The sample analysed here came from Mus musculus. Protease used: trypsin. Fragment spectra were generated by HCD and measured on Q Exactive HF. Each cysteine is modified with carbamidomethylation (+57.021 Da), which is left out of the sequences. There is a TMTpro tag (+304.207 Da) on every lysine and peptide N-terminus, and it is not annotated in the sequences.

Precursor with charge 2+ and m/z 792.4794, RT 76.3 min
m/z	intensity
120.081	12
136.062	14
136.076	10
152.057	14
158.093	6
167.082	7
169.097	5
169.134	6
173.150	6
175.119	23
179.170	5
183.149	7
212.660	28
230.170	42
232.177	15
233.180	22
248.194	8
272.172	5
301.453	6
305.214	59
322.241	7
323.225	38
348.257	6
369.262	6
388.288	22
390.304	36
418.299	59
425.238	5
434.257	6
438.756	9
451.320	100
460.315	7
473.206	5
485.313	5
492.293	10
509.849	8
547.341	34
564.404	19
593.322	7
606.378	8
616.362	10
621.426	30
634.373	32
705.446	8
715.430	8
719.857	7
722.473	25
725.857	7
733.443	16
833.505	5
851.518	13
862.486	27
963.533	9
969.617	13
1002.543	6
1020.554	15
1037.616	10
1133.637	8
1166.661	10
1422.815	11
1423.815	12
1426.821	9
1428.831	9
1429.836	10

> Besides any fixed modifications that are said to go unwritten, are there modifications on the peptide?
No modifications to list.

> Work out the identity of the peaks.
451.320 (y1), 564.404 (y2), 621.426 (y3), 722.473 (y4), 851.518 (y5), 1037.616 (y7), 1166.661 (y8), 418.299 (b1), 547.341 (b2), 634.373 (b3), 733.443 (b4), 862.486 (b5), 963.533 (b6), 1020.554 (b7), 1133.637 (b8), 705.446 (y4-NH3), 833.505 (y5-H2O), 616.362 (b3-H2O), 715.430 (b4-H2O), 1002.543 (b7-H2O), 390.304 (a1), 606.378 (a3), 305.214 (cleaved tag)

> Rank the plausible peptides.
IESVETGLK
How sure: very strong

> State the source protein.
Mitochondrial ribosome-associated GTPase 1 (Mtg1, Q8R2R6), residues 210 to 218.

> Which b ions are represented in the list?
b1, b2, b3, b4, b5, b6, b7 and b8.